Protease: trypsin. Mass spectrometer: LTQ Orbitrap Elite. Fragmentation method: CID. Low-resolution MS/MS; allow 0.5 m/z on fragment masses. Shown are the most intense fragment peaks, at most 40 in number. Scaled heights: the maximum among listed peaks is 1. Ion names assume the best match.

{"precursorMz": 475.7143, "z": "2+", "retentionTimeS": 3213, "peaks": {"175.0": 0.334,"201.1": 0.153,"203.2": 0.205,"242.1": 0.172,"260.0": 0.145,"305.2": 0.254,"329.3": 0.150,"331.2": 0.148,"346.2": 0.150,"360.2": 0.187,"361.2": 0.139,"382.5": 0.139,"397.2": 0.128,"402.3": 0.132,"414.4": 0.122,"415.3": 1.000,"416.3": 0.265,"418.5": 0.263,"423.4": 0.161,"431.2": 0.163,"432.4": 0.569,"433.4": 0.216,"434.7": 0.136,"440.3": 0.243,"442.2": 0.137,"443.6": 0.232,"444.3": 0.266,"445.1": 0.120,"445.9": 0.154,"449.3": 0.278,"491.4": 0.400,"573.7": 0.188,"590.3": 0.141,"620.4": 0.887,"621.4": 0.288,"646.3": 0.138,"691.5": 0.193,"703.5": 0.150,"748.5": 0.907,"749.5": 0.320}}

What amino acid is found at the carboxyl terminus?
Lysine, K.

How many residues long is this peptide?
9 residues long.

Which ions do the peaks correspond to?
305.2 -> y3 +SAK, 491.4 -> y4 +W, 620.4 -> y5 +E, 691.5 -> y6 +A, 748.5 -> y7 +G, 418.5 -> y8++ +S, 203.2 -> b2 +DS, 260.0 -> b3 +G, 331.2 -> b4 +A, 646.3 -> b6 +EW, 242.1 -> b3-H2O, 442.2 -> b5-H2O, 175.0 -> a2, 621.4 -> y5 13C, 749.5 -> y7 13C

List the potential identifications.
DSGAEWSAK
ID confidence: almost certain, 99%

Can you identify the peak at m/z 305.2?
You are looking at y3 at m/z 305.2, which corresponds to the last 3 residues (SAK), charge 1+.